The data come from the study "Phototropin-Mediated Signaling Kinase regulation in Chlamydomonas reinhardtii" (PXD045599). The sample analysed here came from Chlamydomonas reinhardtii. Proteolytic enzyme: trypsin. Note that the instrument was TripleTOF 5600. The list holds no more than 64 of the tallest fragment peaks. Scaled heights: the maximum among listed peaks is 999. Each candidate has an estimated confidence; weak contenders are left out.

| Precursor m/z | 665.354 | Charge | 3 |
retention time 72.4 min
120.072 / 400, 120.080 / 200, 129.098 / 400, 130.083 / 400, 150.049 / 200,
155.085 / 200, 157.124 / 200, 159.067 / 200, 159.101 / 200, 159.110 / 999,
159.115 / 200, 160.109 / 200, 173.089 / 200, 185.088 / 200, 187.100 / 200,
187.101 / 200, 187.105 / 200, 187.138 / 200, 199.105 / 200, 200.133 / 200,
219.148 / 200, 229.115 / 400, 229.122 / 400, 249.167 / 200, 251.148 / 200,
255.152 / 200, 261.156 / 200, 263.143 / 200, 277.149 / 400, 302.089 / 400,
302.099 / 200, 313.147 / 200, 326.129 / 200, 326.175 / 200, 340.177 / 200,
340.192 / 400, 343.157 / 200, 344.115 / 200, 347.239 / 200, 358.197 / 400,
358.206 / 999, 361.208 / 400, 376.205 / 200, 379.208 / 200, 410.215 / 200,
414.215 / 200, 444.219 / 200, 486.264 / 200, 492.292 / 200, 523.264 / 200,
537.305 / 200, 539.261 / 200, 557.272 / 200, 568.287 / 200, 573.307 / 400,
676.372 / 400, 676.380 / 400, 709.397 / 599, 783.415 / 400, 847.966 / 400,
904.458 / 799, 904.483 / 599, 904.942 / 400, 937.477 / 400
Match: SVLDNNPELYIHLQPNK (0.90)
Elemental formula: C89H140N24O28
Monoisotopic mass: 1993.0269 Da
Matched intensity: 15%
Protein match: Histidine kinase/HSP90-like ATPase domain-containing protein (CHLRE_09g386750v5, A8J1U1)
Precursor neutral mass: 1993.040 Da
Order not fixed by the main ion series: S1-V2, L3-N6, P7-L13, N16-K17
Annotated peaks:
y2: 261.156
y3: 358.206
y4: 486.264
y11(2+): 676.372
y15(2+): 904.483
b2: 187.105
a2: 159.115